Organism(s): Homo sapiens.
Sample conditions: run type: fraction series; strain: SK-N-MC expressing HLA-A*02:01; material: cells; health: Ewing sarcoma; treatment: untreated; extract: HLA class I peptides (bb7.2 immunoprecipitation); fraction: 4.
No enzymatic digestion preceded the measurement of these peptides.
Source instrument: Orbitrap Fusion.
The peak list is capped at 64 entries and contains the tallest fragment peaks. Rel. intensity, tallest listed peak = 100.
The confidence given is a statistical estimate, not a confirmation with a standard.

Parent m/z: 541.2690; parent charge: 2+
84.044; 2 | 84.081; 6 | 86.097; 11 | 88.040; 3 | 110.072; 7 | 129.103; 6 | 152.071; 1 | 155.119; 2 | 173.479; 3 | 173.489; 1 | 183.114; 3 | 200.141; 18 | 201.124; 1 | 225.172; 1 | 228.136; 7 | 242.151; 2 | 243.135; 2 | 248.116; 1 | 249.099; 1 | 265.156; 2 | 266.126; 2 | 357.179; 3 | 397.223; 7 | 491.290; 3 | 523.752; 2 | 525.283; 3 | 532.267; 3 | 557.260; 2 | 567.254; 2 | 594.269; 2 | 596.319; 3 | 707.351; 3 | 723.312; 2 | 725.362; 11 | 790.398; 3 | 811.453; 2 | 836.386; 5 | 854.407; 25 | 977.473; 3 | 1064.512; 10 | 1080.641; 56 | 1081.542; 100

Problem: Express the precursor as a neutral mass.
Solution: Multiplying (m/z − 1.00728) by 2 gives a neutral mass of 1080.523 Da.

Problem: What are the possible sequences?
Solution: NLEEAQHQL - confident, 99%

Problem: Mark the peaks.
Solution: 84.044 imm(E-H2O), 86.097 imm(L/I), 110.072 imm(H), 200.141 a2, 228.136 b2, 242.151 y2-H2O, 243.135 y2-NH3, 357.179 b3, 397.223 y3, 525.283 y4, 532.267 parent-H2O++, 557.260 b5, 596.319 y5, 707.351 y6-H2O, 725.362 y6, 854.407 y7, 1081.542 parent

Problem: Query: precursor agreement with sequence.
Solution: Since the calculated m/z is 541.2673, the error works out to +3.2 ppm.